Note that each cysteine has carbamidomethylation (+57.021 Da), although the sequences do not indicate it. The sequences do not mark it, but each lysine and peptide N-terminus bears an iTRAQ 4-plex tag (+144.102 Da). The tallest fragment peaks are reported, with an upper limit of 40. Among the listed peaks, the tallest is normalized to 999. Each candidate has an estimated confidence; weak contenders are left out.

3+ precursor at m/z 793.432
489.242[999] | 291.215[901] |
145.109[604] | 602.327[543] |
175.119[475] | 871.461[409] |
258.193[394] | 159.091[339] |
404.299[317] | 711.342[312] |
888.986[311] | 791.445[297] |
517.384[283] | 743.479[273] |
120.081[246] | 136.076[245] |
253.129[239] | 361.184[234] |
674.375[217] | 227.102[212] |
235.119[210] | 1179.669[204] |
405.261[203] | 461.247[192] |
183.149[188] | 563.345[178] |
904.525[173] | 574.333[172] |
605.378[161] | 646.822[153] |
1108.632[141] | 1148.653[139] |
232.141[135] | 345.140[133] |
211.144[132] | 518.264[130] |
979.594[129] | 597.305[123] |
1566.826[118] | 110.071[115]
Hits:
* SEQIPLSNWAELTPELLK plus a sodium ion in place of a proton (+21.982 Da), site not determined (fairly confident)
Protein: Ropporin-1 (Ropn1, Q9ESG2) | Protein positions: 56-73 | Organism: Mus musculus | Measured neutral mass: 2377.274 Da
Marked peaks:
489.242[999] "b3+" | 291.215[901] "y1+" |
145.109[604] "tag ion" | 602.327[543] "b4+" |
175.119[475] "unknown" | 871.461[409] "unknown" |
258.193[394] "unknown" | 159.091[339] "Imm-W" |
404.299[317] "y2+" | 711.342[312] "unknown" |
888.986[311] "y14++" | 791.445[297] "unknown" |
517.384[283] "y3+" | 743.479[273] "y5+" |
120.081[246] "unknown" | 136.076[245] "unknown" |
253.129[239] "unknown" | 361.184[234] "b2+" |
674.375[217] "y10-H2O++" | 227.102[212] "int PE" |
235.119[210] "unknown" | 1179.669[204] "y9+" |
405.261[203] "unknown" | 461.247[192] "a3+" |
183.149[188] "int IP-CO" | 563.345[178] "unknown" |
904.525[173] "unknown" | 574.333[172] "a4+" |
605.378[161] "unknown" | 646.822[153] "unknown" |
1108.632[141] "y8+" | 1148.653[139] "unknown" |
232.141[135] "b1+" | 345.140[133] "unknown" |
211.144[132] "int IP" | 518.264[130] "unknown" |
979.594[129] "unknown" | 597.305[123] "unknown" |
1566.826[118] "y12+" | 110.071[115] "unknown"

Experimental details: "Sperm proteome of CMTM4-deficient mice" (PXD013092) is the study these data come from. The biological material was derived from Mus musculus. Sample details: material: sperm; itraq mix: Cmtm4 knockout and wild type. Proteolysis: trypsin. The instrument was Q Exactive.